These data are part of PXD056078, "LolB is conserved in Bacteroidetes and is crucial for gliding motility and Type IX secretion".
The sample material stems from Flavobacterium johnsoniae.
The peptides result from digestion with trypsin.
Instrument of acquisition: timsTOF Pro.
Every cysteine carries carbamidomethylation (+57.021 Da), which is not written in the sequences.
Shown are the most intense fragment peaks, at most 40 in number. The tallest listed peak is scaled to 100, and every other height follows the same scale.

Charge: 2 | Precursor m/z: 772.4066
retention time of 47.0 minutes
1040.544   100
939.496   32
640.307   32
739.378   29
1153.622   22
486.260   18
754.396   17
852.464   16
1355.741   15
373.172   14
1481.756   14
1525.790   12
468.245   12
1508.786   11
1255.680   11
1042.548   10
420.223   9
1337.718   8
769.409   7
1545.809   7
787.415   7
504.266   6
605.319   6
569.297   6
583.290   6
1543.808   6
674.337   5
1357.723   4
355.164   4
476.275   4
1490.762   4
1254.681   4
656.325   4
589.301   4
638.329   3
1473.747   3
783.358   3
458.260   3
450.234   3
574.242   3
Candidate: STTTITSIVGYWSK
P(correct): 99%
Runners-up: n/a
Molecular formula: C70H110N16O23
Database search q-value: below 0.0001
Source protein: Hypothetical lipoprotein (Fjoh_0405, A5FMX3)
Position in protein: 193-206
Species: Flavobacterium johnsoniae
Measured neutral mass: 1542.799 Da
Residues the ladder does not order: S1-T2, W12-K14
Assigned peaks: 373.172: b4-H2O, 420.223: y3, 476.275: a5, 486.260: b5-H2O, 504.266: b5, 583.290: y4, 605.319: b6, 640.307: y5, 674.337: b7-H2O, 739.378: y6, 787.415: b8-H2O, 852.464: y7, 939.496: y8, 1040.544: y9, 1153.622: y10, 1254.681: y11, 1337.718: y12-H2O, 1355.741: y12, 1543.808: p